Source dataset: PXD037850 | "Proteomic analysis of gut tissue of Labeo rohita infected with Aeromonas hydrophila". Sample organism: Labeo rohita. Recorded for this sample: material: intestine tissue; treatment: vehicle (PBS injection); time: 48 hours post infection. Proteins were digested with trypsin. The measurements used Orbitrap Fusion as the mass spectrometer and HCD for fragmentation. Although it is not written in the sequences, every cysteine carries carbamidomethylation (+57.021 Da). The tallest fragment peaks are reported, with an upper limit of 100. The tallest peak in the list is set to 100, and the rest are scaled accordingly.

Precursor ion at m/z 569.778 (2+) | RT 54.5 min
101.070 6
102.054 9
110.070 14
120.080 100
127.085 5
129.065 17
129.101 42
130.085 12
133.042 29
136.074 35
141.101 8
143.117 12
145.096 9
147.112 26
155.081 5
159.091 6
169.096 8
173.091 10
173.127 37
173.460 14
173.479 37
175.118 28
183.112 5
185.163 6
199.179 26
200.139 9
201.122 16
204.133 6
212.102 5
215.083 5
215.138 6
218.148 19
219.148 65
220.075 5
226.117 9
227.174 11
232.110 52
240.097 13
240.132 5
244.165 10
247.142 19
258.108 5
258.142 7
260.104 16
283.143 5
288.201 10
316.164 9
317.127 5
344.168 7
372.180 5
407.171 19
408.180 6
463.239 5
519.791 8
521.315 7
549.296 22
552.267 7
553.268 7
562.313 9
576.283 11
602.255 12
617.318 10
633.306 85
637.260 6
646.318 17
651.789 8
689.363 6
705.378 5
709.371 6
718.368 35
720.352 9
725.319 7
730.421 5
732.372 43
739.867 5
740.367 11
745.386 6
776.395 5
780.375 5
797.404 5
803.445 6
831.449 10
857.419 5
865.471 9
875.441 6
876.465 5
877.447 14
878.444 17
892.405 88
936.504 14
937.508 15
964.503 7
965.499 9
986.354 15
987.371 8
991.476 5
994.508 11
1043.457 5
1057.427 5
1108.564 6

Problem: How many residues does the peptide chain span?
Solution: A total of 10 residues.

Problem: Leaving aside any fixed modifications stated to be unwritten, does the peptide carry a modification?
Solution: Negative.

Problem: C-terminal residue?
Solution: R (arginine).

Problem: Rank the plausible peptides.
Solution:
#1 FVCVGGSAWR: near certain

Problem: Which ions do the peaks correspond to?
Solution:
175.12: y1
576.28: y5
633.31: y6
732.37: y7
892.41: y8
991.48: y9
247.14: b2
407.17: b3
344.17: y2-NH3
219.15: a2
317.13: CVG internal
120.08: Imm-F
133.04: Imm-C(cam)
159.09: Imm-W
Likely also present: ILAGDKNYITAEELR (3+), giving b2 227.17, y2 288.20, y5 617.32, y6 718.37, y7 831.45, y8 994.51